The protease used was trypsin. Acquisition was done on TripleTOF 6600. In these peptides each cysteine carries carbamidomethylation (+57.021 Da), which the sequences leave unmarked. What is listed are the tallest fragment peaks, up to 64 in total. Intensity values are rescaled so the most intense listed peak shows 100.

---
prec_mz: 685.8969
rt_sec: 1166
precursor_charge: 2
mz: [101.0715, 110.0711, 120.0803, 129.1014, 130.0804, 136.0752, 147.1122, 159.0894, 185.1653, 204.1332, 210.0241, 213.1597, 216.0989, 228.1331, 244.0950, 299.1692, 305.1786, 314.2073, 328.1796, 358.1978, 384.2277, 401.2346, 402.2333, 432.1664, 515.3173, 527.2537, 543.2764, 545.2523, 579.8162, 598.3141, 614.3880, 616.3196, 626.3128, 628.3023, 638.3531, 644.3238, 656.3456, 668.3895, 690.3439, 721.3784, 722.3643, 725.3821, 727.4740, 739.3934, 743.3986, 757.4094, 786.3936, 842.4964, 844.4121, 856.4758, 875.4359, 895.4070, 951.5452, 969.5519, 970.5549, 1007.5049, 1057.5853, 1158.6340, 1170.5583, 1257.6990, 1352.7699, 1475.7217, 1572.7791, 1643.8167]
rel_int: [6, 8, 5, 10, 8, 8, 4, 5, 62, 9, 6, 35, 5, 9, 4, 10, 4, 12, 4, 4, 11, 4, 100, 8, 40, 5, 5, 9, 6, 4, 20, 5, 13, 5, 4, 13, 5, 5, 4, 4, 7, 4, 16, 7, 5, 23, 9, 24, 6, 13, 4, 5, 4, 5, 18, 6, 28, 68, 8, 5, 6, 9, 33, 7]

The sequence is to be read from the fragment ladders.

The precursor's neutral mass is 1369.779 Da, given m/z 685.8969 and charge 2+.

Reading from the C-terminal end, the y series starts at water plus a proton (19.018):
y1 147.1122: +128.0944 = K
y2 204.1332: +57.0210 = G
y3 305.1786: +101.0454 = T
y4 402.2333: +97.0547 = P
y5 515.3173: +113.0840 = L/I
y6 614.3880: +99.0707 = V
y7 727.4740: +113.0860 = L/I
y8 842.4964: +115.0224 = D
y9 970.5549: +128.0585 = Q
y10 1057.5853: +87.0304 = S
y11 1158.6340: +101.0487 = T
y12 1257.6990: +99.0650 = V
Step from the final y ion to the whole peptide (MH+): 113.09 = L/I

We read the b series from the N-terminus, starting from a proton (1.007):
b2 213.1597: +212.1524 = a gap consistent with L/I + V
b3 314.2073: +101.0476 = T
b4 401.2346: +87.0273 = S
b6 644.3238: +243.0892 = a gap consistent with D + Q, or E + N, or G + W
b7 757.4094: +113.0856 = L/I
b8 856.4758: +99.0664 = V
b9 969.5519: +113.0761 = L/I

For the matched peptide, IVTSQDLVIPTGK, the calculated mass is 1369.782 Da. Note that the steps do not separate L from I.

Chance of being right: 0.99
Labelled peaks: 101.0715 [Imm-Q]; 129.1014 [y(1)-H2O]; 147.1122 [y(1)]; 185.1653 [a(2)]; 204.1332 [y(2)]; 213.1597 [b(2)]; 216.0989 [internal SQ]; 305.1786 [y(3)]; 314.2073 [b(3)]; 384.2277 [y(4)-H2O]; 401.2346 [b(4)]; 402.2333 [y(4)]; 515.3173 [y(5)]; 579.8162 [y(11)++]; 614.3880 [y(6)]; 626.3128 [b(6)-H2O]; 644.3238 [b(6)]; 727.4740 [y(7)]; 739.3934 [b(7)-H2O]; 757.4094 [b(7)]; 842.4964 [y(8)]; 856.4758 [b(8)]; 951.5452 [b(9)-H2O]; 969.5519 [b(9)]; 970.5549 [y(9)]; 1057.5853 [y(10)]; 1158.6340 [y(11)]; 1257.6990 [y(12)]